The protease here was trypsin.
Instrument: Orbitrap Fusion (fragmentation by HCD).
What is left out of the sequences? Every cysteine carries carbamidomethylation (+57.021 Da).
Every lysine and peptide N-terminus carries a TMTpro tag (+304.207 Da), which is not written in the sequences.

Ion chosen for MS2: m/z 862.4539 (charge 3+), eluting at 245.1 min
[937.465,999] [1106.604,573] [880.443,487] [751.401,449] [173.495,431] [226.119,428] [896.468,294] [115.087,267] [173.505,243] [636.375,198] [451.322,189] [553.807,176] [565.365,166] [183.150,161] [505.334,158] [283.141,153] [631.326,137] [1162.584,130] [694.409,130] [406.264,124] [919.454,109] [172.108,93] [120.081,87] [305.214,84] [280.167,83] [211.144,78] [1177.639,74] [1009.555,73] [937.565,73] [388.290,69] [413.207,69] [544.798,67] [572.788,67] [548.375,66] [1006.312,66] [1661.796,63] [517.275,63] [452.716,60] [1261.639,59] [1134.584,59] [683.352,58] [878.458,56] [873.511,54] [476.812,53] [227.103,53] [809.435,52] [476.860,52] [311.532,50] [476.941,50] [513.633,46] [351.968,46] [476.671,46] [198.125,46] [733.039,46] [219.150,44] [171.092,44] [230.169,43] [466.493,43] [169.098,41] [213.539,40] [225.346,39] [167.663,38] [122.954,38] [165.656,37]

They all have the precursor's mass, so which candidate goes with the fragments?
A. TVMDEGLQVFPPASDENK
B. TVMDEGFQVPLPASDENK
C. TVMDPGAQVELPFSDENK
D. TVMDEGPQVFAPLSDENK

It's D: TVMDEGPQVFAPLSDENK. Totals of matched b and y ions: 11 for A, 12 for B, 9 for C and 17 for D.

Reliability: firm, 99%
What each peak is:
immonium F: 120.08
internal-AP: 169.10
internal-PL-28: 183.15
internal-PQ-28: 198.13
internal-PL: 211.14
internal-PQ: 226.12
internal-GPQ: 283.14
intact tag: 305.21
b1: 406.26
internal-PLSD: 413.21
y1: 451.32
b2: 505.33
y7-18^2: 544.80
y7^2: 553.81
y2: 565.37
b3: 636.38
y3: 694.41
b4: 751.40
y4: 809.44
y5-18: 878.46
b5: 880.44
y5: 896.47
b6-18: 919.45
b6: 937.47
y6: 1009.56
y7: 1106.60
a8: 1134.58
b8: 1162.58
y8: 1177.64
b9: 1261.64